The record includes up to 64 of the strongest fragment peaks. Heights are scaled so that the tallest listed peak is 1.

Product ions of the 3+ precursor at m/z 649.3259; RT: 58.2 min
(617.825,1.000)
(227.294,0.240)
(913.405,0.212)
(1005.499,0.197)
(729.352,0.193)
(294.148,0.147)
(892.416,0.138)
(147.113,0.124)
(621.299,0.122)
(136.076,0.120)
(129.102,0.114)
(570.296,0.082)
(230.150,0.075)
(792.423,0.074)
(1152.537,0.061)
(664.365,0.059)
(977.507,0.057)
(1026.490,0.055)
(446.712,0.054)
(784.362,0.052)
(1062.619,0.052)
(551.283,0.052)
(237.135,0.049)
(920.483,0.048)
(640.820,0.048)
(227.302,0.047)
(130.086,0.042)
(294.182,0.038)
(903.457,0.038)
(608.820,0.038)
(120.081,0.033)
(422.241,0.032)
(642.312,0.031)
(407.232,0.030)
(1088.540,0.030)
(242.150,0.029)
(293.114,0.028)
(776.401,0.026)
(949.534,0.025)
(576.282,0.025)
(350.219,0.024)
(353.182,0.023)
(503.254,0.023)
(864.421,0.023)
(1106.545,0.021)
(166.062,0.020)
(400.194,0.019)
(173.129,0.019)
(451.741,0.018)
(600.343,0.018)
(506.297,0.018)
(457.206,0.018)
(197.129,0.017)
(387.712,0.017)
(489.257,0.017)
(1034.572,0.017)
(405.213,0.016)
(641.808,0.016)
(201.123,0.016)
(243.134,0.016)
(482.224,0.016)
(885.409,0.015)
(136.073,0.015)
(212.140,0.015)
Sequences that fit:
- RFSTEYELQQLEQFK	almost certain
Modified residues: none | Chemical formula: C88H132N22O28 | Mass error: -1.2 ppm | Backbone bonds with an ion: 10 of 14 | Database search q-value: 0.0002 | Source protein: Aminopeptidase N (ANPEP, P15144) | Residues: 908-922 | Protein's organism: Homo sapiens | Observed mass: 1944.956 Da | Residues whose order the peaks leave open: R1-E5
Marked peaks: [(147.113, "y1 +K"), (294.182, "y2 +F"), (422.241, "y3 +Q"), (551.283, "y4 +E"), (664.365, "y5 +L"), (792.423, "y6 +Q"), (920.483, "y7 +Q"), (621.299, "b5"), (784.362, "b6 +Y"), (913.405, "b7 +E"), (457.206, "b7++"), (1026.490, "b8 +L"), (641.808, "b10++ +QQ"), (129.102, "y1-H2O"), (130.086, "y1-NH3"), (405.213, "y3-NH3"), (387.712, "y6-H2O++"), (903.457, "y7-NH3"), (451.741, "y7-H2O++"), (885.409, "a7"), (120.081, "imm F"), (136.076, "imm Y")]

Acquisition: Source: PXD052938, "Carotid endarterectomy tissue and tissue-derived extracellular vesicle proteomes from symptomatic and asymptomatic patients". Source species: Homo sapiens. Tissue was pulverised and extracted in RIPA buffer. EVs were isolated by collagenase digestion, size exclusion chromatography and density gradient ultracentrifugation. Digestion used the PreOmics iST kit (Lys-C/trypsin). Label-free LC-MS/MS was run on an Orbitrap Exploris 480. Proteins were digested with trypsin. Note that the data were acquired on Orbitrap Exploris 480 with HCD fragmentation.